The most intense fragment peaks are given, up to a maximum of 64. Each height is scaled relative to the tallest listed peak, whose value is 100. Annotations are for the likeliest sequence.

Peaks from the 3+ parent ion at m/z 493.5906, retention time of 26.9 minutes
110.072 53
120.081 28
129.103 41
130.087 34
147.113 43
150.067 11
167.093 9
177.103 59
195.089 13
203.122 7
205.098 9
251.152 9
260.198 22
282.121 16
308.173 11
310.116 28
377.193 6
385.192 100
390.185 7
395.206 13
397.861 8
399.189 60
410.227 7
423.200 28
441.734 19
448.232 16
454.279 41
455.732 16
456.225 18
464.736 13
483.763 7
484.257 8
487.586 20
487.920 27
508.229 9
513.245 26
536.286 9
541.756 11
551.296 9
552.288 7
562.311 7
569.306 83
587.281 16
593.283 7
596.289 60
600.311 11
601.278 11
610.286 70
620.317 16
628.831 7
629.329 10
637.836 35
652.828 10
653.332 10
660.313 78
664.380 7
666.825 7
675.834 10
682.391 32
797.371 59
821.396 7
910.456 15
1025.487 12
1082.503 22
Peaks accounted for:
- immonium H, 110.072
- immonium F, 120.081
- y1-H2O, 129.103
- y1-NH3, 130.087
- y1, 147.113
- int GH-CO, 167.093
- a2, 177.103
- int GH, 195.089
- b2, 205.098
- int HL, 251.152
- y2, 260.198
- int GHI, 308.173
- int N[Deamidated]GH, 310.116
- b7-H2O++, 390.185
- b7++, 399.189
- y7++, 410.227
- int HLN[Deamidated]G, 423.200
- b4, 448.232
- y4, 454.279
- b8++, 455.732
- int SRPD, 456.225
- precursor-H2O+++, 487.586
- precursor-H2O+++ M+1, 487.920
- b9++, 513.245
- b10++, 541.756
- y5, 569.306
- b11-H2O++, 601.278
- b11++, 610.286
- y11-H2O++, 628.831
- y11-NH3++, 629.329
- y11++, 637.836
- b6, 660.313
- b12++, 666.825
- y6, 682.391
- b7, 797.371
- b8, 910.456
- b9, 1025.487
- b10, 1082.503
Top candidate: GFSRPDHLN[Deamidated]GHIK [0.99]
Mods: deamidation on N9
Mass error: +5.0 ppm
Explained intensity: 73%
Bonds covered: 9 of 12
Protein match: POZ-, AT hook-, and zinc finger-containing protein 1 (PATZ1, Q9HBE1)
Position in protein: 421-433
Protein's organism: Homo sapiens
Order not fixed by the main ion series: G1-F2, S3-R4, P5-D6

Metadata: The sample comes from Homo sapiens. Proteins were subjected to digestion with trypsin. Frag. method: HCD.